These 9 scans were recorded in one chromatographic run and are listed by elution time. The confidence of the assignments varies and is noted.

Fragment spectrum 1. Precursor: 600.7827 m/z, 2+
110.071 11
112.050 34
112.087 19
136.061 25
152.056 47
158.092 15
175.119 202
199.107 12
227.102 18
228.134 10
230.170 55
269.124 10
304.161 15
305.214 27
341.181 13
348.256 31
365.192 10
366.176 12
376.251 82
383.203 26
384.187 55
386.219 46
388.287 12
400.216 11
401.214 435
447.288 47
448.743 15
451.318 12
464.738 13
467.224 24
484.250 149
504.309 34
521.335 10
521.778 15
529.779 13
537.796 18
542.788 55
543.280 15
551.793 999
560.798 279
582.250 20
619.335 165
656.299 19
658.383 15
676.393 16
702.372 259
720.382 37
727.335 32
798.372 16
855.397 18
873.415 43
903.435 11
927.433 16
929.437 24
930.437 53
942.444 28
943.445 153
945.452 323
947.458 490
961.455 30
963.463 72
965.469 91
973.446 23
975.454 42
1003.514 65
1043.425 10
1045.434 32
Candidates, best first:
* [TMTpro]-AAGDT[Phospho]PER (prob. 0.99)
Theoretical neutral mass: 1199.5508 Da
Explained intensity: 52%
Bond coverage: 7 of 7
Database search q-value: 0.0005
Ion assignments: 175.119 y1, 304.161 y2, 401.214 y3, 376.251 b1, 447.288 b2, 504.309 b3, 619.335 b4, 158.092 y1-NH3, 383.203 y3-H2O, 384.187 y3-NH3, 484.250 y4-H3PO4, 656.299 y6-H3PO4, 727.335 y7-H3PO4, 702.372 b5-H3PO4, 348.256 a1, 551.793 prec-H3PO4²⁺, 199.107 internal PE-CO, 227.102 internal PE, 112.087 imm. R-NH3, 305.214 tag ion

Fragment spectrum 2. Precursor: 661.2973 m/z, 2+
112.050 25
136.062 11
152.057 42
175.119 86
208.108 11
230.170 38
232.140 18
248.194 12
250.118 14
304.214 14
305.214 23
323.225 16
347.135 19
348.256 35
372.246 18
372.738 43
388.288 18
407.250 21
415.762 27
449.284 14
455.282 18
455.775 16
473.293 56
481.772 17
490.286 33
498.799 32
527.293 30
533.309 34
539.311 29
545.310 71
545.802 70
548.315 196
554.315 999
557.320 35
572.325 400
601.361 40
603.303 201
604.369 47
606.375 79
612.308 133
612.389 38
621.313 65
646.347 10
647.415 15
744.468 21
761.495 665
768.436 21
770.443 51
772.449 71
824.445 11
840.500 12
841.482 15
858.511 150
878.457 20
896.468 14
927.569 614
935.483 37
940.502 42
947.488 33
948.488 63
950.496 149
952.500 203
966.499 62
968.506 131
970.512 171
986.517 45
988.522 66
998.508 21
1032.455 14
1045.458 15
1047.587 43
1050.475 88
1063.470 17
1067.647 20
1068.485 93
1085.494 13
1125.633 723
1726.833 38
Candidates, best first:
* [Acetyl]-SS[Phospho]PS[Phospho]PGK[TMTpro]R (prob. 0.65)
* [Acetyl]-S[Phospho]SPS[Phospho]PGK[TMTpro]R (prob. 0.20)
* [Acetyl]-S[Phospho]S[Phospho]PSPGK[TMTpro]R (prob. 0.10)
Ion assignments (best match): 175.119 y1, 761.495 y4, 647.415 y3-NH3, 744.468 y4-NH3, 372.738 y4-NH3²⁺, 415.762 y5-H3PO4²⁺, 927.569 y6-H3PO4, 612.308 prec-H3PO4²⁺, 305.214 tag ion

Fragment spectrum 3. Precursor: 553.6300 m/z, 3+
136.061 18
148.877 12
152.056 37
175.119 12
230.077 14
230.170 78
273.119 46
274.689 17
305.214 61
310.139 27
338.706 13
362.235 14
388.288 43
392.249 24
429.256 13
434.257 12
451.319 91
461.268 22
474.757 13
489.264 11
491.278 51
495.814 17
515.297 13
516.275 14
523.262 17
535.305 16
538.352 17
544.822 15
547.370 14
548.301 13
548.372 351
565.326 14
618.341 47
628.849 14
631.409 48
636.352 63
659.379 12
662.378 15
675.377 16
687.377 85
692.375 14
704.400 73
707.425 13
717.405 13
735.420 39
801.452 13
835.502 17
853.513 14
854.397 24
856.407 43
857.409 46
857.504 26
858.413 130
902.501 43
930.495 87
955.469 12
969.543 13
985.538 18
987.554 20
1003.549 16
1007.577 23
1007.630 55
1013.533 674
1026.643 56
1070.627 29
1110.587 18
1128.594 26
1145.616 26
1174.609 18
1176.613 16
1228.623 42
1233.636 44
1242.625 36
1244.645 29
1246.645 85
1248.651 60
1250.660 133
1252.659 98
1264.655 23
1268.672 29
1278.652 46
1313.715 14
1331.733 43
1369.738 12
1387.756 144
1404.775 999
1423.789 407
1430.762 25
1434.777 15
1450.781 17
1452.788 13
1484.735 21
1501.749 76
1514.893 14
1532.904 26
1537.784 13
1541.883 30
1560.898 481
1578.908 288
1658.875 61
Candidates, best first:
* [TMTpro]-GEGRPET[Phospho]PK[TMTpro] (prob. 0.99)
Theoretical neutral mass: 1657.8686 Da
Explained intensity: 28%
Bond coverage: 8 of 8
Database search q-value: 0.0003
Ion assignments: 451.319 y1, 548.372 y2, 274.689 y2²⁺, 362.235 b1, 491.278 b2, 548.301 b3, 704.400 b4, 801.452 b5, 930.495 b6, 631.409 y3-H3PO4, 857.504 y5-H3PO4, 429.256 y5-H3PO4²⁺, 1070.627 y7-H3PO4, 687.377 b4-NH3, 1013.533 b7-H3PO4, 1110.587 b8-H3PO4, 902.501 a6, 1658.875 prec, 305.214 tag ion

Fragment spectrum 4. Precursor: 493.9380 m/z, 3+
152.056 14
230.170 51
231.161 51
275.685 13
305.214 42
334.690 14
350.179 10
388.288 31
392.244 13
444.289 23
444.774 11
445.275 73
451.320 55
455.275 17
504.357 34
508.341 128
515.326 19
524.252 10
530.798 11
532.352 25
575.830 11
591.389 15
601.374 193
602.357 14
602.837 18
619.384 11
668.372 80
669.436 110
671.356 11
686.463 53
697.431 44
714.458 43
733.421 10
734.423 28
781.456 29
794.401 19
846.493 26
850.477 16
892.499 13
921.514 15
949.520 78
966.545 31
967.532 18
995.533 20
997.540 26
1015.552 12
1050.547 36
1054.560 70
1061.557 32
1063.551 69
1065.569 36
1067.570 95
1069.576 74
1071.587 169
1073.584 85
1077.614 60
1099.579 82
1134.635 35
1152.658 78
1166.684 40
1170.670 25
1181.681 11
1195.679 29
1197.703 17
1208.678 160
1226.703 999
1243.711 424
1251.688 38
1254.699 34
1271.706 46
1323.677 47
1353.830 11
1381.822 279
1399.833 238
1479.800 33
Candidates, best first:
* [TMTpro]-RAS[Phospho]LC[Carbamidomethyl]GK[TMTpro] (prob. 0.90)
Theoretical neutral mass: 1478.7926 Da
Explained intensity: 16%
Bond coverage: 6 of 6
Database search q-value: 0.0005
Ion assignments: 451.320 y1, 508.341 y2, 668.372 y3, 334.690 y3²⁺, 781.456 y4, 231.161 b1²⁺, 532.352 b2, 350.179 b3²⁺, 850.477 y5-H3PO4, 921.514 y6-H3PO4, 515.326 b2-NH3, 601.374 b3-H3PO4, 714.458 b4-H3PO4, 504.357 a2, 671.356 a3, 1479.800 prec, 305.214 tag ion

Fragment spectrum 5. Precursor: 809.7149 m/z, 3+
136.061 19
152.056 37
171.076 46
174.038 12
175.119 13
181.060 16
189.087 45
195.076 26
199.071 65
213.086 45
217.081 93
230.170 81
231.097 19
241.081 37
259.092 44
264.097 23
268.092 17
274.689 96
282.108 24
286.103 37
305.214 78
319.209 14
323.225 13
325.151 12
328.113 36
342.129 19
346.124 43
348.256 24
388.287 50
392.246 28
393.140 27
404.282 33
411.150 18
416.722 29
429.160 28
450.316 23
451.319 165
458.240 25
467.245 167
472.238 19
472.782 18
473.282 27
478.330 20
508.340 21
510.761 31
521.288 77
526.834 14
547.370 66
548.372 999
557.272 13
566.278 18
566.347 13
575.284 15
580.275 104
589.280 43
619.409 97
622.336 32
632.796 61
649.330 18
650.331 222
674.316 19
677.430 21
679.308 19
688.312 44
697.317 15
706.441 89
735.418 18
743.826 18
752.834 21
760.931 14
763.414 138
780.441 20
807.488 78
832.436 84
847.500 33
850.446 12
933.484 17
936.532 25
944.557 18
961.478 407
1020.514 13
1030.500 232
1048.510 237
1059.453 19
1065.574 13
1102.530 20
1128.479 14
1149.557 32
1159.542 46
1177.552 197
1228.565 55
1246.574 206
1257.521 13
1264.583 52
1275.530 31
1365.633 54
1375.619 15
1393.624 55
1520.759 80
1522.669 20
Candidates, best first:
* [TMTpro]-SEEIS[Phospho]ESESEETSAPK[TMTpro] (prob. 0.98)
Theoretical neutral mass: 2426.1235 Da
Explained intensity: 62%
Bond coverage: 13 of 15
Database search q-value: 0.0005
Ion assignments: 451.319 y1, 548.372 y2, 274.689 y2²⁺, 619.409 y3, 706.441 y4, 807.488 y5, 936.532 y6, 1065.574 y7, 392.246 b1, 521.288 b2, 650.331 b3, 763.414 b4, 1059.453 b6, 1275.530 b8, 832.436 b5-H3PO4, 961.478 b6-H3PO4, 1048.510 b7-H3PO4, 1128.479 b7-H2O, 1177.552 b8-H3PO4, 1257.521 b8-H2O, 1264.583 b9-H3PO4, 1393.624 b10-H3PO4, 1522.669 b11-H3PO4, 622.336 a3, 735.418 a4, 171.076 internal TS-H2O, 189.087 internal TS, 199.071 internal ES-H2O, 213.086 internal ET-H2O, 217.081 internal ES, 231.097 internal ET, 241.081 internal EE-H2O, 259.092 internal EE, 328.113 internal ESE-H2O, 346.124 internal ESE, 305.214 tag ion

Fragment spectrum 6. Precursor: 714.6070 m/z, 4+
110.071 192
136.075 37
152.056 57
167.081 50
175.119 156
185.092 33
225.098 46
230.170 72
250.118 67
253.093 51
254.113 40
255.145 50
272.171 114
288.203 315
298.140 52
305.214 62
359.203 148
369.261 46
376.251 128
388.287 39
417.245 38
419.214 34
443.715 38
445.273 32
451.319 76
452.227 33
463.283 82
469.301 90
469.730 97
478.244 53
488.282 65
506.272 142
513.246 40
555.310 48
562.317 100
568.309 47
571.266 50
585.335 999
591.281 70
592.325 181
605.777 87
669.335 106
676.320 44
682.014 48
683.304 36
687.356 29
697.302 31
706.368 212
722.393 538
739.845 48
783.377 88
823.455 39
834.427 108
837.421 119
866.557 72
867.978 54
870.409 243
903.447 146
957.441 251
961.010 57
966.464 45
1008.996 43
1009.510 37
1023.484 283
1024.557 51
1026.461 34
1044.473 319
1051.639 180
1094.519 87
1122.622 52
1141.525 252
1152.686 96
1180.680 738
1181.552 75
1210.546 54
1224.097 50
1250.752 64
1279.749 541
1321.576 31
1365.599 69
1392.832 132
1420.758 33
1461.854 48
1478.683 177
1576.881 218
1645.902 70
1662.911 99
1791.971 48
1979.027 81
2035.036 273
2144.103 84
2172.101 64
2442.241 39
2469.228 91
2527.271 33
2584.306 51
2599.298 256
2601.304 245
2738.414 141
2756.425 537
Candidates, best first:
* [TMTpro]-K[TMTpro]EANEVLS[Phospho]DSAGEDHPAELR (prob. 0.99)
Theoretical neutral mass: 2854.3995 Da
Explained intensity: 48%
Bond coverage: 18 of 19
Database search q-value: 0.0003
Ion assignments: 175.119 y1, 288.203 y2, 417.245 y3, 488.282 y4, 585.335 y5, 722.393 y6, 837.421 y7, 419.214 y7²⁺, 966.464 y8, 1023.484 y9, 1094.519 y10, 1181.552 y11, 591.281 y11²⁺, 369.261 b1²⁺, 866.557 b2, 469.301 b3²⁺, 1051.639 b4, 1180.680 b5, 1279.749 b6, 1392.832 b7, 568.309 y5-NH3, 1365.599 y13-H3PO4, 683.304 y13-H3PO4²⁺, 1478.683 y14-H3PO4, 739.845 y14-H3PO4²⁺, 1461.854 b8-H3PO4, 1576.881 b9-H3PO4, 867.978 b11-H3PO4²⁺, 1791.971 b12-H3PO4, 961.010 b13-H3PO4²⁺, 1152.686 a5, 225.098 internal DH-CO, 253.093 internal DH, 298.140 internal PAE, 110.071 imm. H, 305.214 tag ion

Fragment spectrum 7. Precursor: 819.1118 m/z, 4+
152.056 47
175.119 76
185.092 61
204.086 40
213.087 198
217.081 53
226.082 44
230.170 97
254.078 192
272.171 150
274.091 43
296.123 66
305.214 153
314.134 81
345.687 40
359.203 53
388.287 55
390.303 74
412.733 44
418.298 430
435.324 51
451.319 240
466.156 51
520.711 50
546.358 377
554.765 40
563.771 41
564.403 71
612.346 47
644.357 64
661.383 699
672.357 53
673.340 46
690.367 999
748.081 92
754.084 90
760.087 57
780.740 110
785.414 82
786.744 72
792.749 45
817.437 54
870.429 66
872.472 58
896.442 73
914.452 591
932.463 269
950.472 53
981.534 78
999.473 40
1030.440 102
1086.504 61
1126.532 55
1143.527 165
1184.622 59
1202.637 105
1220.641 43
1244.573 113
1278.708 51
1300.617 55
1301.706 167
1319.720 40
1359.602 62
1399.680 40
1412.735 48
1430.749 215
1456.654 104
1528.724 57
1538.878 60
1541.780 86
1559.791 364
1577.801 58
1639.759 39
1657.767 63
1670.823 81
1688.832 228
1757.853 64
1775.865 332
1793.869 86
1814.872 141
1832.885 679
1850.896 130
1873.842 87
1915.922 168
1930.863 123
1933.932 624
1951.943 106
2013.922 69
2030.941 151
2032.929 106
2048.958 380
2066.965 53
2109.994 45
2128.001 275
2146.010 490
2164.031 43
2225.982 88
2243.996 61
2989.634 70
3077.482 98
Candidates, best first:
* [TMTpro]-LQDSS[Phospho]DPDTGSEEEVSSRLS[Phospho]PPHSPR (prob. 0.50)
* [TMTpro]-LQDS[Phospho]SDPDTGSEEEVSSRLS[Phospho]PPHSPR (prob. 0.45)
Ion assignments (best match): 175.119 y1, 272.171 y2, 359.203 y3, 690.367 y6, 345.687 y6²⁺, 1300.617 y11, 1399.680 y12, 1528.724 y13, 1657.767 y14, 1873.842 y16, 1930.863 y17, 2243.996 y20, 418.298 b1, 546.358 b2, 661.383 b3, 1030.440 b6, 672.357 y6-H2O, 673.340 y6-NH3, 872.472 y8-H3PO4, 1202.637 y11-H3PO4, 1301.706 y12-H3PO4, 1430.749 y13-H3PO4, 1559.791 y14-H3PO4, 1639.759 y14-H2O, 1688.832 y15-H3PO4, 1775.865 y16-H3PO4, 1832.885 y17-H3PO4, 1933.932 y18-H3PO4, 2048.958 y19-H3PO4, 2146.010 y20-H3PO4, 2225.982 y20-H2O, 644.357 b3-NH3, 817.437 b5-H3PO4, 932.463 b6-H3PO4, 390.303 a1, 185.092 internal SP, 213.087 internal DP, 217.081 internal DT, 296.123 internal PDT-H2O, 314.134 internal PDT, 305.214 tag ion

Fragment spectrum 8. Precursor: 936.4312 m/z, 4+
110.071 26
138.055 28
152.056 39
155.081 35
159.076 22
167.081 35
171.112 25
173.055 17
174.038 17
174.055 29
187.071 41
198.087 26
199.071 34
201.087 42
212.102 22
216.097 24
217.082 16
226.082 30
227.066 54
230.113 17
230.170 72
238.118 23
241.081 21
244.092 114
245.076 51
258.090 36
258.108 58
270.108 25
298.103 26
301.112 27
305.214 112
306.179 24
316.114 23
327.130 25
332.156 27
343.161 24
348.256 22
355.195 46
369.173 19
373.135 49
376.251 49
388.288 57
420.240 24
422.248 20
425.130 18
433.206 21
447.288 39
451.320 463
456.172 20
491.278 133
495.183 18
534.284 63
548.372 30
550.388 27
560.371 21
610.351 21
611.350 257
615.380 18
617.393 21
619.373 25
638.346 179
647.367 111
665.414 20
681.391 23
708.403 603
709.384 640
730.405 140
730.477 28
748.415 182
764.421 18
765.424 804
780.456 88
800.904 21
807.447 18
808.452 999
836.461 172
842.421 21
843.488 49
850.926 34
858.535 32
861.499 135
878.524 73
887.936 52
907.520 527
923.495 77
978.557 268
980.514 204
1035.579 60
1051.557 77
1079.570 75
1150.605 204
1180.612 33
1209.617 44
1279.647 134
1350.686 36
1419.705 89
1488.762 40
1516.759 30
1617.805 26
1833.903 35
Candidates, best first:
* [TMTpro]-ADFAVVAGDEAS[Phospho]PTTGGSSGENEGTAGSAGPC[Carbamidomethyl]K[TMTpro] (prob. 0.85)
Theoretical neutral mass: 3741.6962 Da
Explained intensity: 78%
Bond coverage: 20 of 32
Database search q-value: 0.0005
Ion assignments: 451.320 y1, 611.350 y2, 306.179 y2²⁺, 708.403 y3, 765.424 y4, 836.461 y5, 923.495 y6, 980.514 y7, 1051.557 y8, 1209.617 y10, 376.251 b1, 491.278 b2, 638.346 b3, 709.384 b4, 808.452 b5, 907.520 b6, 978.557 b7, 1035.579 b8, 1150.605 b9, 1279.647 b10, 1350.686 b11, 1419.705 b12-H3PO4, 1516.759 b13-H3PO4, 1617.805 b14-H3PO4, 348.256 a1, 610.351 a3, 681.391 a4, 780.456 a5, 155.081 internal GP, 159.076 internal TG, 171.112 internal AV, 173.055 internal GD, 187.071 internal GE, 198.087 internal TGG-H2O, 201.087 internal EA, 212.102 internal GTA-H2O, 216.097 internal TGG, 217.082 internal DE-CO, 226.082 internal EN-H2O, 227.066 internal DE-H2O, 230.113 internal GTA, 244.092 internal EN, 245.076 internal DE, 258.090 internal PC[Carbamidomethyl], 298.103 internal DEA-H2O, 301.112 internal GEN, 316.114 internal DEA, 343.161 internal VAGD, 373.135 internal ENE, 433.206 internal DFAV, 305.214 tag ion

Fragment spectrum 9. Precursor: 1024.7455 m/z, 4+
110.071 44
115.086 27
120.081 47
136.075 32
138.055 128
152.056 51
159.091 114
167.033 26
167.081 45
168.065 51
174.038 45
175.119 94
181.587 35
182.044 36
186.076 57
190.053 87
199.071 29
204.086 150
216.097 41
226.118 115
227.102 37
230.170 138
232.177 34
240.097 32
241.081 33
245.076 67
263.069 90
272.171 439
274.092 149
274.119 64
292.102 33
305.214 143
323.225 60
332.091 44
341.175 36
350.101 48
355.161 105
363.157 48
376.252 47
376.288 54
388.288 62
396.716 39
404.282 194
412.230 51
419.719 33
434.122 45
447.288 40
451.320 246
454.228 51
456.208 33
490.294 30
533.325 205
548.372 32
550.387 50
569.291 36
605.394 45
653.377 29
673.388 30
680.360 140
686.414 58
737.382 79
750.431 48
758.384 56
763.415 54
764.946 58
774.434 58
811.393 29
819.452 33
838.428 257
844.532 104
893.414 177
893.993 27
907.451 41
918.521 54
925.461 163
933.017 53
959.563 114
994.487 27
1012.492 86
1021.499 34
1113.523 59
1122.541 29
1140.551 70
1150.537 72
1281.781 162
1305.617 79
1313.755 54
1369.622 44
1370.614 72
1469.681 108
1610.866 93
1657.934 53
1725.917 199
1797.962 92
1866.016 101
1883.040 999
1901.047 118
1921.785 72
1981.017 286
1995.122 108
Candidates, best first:
* [TMTpro]-VEM[Oxidation]GTSSQNDVDM[Oxidation]SWIPQETLNQINK[TMTpro]AS[Phospho]PR (prob. 0.99)
Theoretical neutral mass: 4094.9576 Da
Explained intensity: 34%
Bond coverage: 11 of 29
Ion assignments: 175.119 y1, 272.171 y2, 404.282 b1, 533.325 b2, 680.360 b3, 737.382 b4, 838.428 b5, 925.461 b6, 1012.492 b7, 1140.551 b8, 1369.622 b10, 412.230 y4-H3PO4, 844.532 y5-H3PO4, 1313.755 y9-H3PO4, 1995.122 y15-H3PO4, 673.388 b4-CH4SO, 774.434 b5-CH4SO, 907.451 b6-H2O, 994.487 b7-H2O, 1122.541 b8-H2O, 1305.617 b10-CH4SO, 376.288 a1, 332.091 internal DM[Oxidation]S-H2O, 350.101 internal DM[Oxidation]S, 355.161 internal PQE, 456.208 internal PQET, 569.291 internal PQETL, 159.091 imm. W, 305.214 tag ion, 1370.614 b10 isotope

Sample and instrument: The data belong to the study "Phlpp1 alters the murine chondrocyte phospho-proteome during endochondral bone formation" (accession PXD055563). Organism(s): Mus musculus. Recorded for this sample: material: chondrocytes; extract: phosphopeptide enriched (Fe-NTA); fraction: 02. The sample was digested using trypsin. The mass spectrometer was Orbitrap Fusion Lumos.